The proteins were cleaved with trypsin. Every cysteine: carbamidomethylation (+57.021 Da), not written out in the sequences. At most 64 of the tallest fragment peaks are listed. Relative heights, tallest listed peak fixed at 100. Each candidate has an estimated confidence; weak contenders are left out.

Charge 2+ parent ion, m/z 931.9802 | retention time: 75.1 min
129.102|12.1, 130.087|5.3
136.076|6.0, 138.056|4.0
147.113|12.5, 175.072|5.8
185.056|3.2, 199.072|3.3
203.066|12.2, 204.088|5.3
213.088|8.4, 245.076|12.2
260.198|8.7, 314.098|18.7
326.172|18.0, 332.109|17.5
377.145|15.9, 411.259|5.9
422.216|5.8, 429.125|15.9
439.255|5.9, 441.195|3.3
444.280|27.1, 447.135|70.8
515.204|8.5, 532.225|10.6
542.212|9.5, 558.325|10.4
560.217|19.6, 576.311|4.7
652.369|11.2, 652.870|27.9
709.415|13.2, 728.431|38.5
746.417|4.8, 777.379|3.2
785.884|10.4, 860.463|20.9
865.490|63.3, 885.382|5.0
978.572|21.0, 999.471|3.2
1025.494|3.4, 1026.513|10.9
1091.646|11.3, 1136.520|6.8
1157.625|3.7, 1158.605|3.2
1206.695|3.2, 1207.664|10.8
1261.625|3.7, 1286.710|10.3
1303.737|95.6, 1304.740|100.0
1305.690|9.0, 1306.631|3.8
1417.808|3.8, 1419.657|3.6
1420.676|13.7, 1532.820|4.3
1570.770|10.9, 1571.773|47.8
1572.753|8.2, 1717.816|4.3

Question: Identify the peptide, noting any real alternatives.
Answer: {"DSEDLPDLIHGLNPSLK": 0.99}

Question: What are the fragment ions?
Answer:
147.113  y1
260.198  y2
444.280  y4
558.325  y5
728.431  y7
865.490  y8
978.572  y9
1091.646  y10
1206.695  y11
1303.737  y12
652.369  y12^2
203.066  b2
332.109  b3
447.135  b4
560.217  b5
885.382  b8
129.102  y1-18
130.087  y1-17
1286.710  y12-17
185.056  b2-18
314.098  b3-18
429.125  b4-18
542.212  b5-18
175.072  a2
532.225  a5
213.088  internal PD
245.076  internal ED
326.172  internal DLP
422.216  internal HGLN
439.255  internal LPDL
441.195  internal DLPD
576.311  internal PDLIH
1304.740  y12 isotope

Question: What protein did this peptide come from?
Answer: Alpha-galactosidase (SMACR_05810, A0A8S8ZLT1), residues 135 to 151.

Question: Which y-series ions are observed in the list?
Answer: y1, y2, y4, y5, y7, y8, y9, y10, y11 and y12.

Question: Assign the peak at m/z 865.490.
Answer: The ion observed at m/z 865.490 is y8. It represents the last 8 residues (HGLNPSLK), charge 1+.

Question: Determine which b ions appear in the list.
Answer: b2, b3, b4, b5 and b8.